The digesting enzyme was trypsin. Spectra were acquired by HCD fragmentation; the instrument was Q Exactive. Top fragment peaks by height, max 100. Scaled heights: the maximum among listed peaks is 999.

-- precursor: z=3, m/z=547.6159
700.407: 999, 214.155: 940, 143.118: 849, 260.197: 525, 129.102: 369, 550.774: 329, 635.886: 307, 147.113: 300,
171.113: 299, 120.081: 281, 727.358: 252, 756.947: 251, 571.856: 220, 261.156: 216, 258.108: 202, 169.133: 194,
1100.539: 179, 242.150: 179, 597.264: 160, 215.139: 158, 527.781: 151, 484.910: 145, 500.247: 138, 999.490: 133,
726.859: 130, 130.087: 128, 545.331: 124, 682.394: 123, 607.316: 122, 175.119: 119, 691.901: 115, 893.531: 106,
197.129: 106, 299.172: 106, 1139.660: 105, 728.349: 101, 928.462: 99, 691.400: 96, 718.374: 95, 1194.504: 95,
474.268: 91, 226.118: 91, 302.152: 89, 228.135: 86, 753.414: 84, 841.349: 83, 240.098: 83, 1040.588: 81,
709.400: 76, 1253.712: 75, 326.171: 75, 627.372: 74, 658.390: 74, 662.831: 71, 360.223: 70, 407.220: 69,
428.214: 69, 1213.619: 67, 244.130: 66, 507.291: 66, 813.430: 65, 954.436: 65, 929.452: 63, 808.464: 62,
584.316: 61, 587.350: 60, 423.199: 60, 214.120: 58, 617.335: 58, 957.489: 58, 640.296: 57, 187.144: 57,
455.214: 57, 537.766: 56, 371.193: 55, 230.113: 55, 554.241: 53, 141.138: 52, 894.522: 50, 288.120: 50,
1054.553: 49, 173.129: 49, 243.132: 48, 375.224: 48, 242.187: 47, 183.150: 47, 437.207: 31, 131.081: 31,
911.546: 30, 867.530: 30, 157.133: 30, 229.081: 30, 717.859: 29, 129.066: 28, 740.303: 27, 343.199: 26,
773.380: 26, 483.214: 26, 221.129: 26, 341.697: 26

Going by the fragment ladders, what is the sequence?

The neutral mass is 1639.826 Da for the 3+ precursor at m/z 547.6159.

In the y series, reading runs from the C-terminus and begins at water plus a proton (19.018):
y1 147.113: +128.095 = K
y2 260.197: +113.084 = L/I
y3 375.224: +115.027 = D
y5 545.331: +170.107 = a gap, perhaps A + V, or G + L/I
y6 682.394: +137.063 = H
y7 813.430: +131.036 = M
y8 928.462: +115.032 = D
y9 999.490: +71.028 = A
y10 1100.539: +101.049 = T
y11 1213.619: +113.080 = L/I
End of the y ladder to MH+: 427.21 = an open gap

Starting from a proton (1.007), the b series reads from the N-terminus:
b2 171.113: +170.106 = a gap, perhaps A + V, or G + L/I
b3 299.172: +128.059 = Q
b4 428.214: +129.042 = E

Sequence with mass gaps: <170.106>QELTADMH<170.107>DLK. Any L could be I.

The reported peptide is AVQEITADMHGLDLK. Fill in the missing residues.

- AV: calculated 170.106, observed 170.106
- GL: calculated 170.106, observed 170.107
Calculated mass 1639.824 Da; observed 1639.826 Da.

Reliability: 0.99
Ion assignments:
y1+	147.113
y2+	260.197
y3+	375.224
y5+	545.331
y6+	682.394
y6++	341.697
y7+	813.430
y7++	407.220
y8+	928.462
y9+	999.490
y9++	500.247
y10+	1100.539
y10++	550.774
y11+	1213.619
y11++	607.316
b2+	171.113
b3+	299.172
b4+	428.214
y1-H2O+	129.102
y1-NH3+	130.087
y2-H2O+	242.187
y12-H2O++	662.831
y13-H2O++	726.859
y13-NH3++	727.358
a2+	143.118
int TAD	288.120
int QEI	371.193
int HGLD	423.199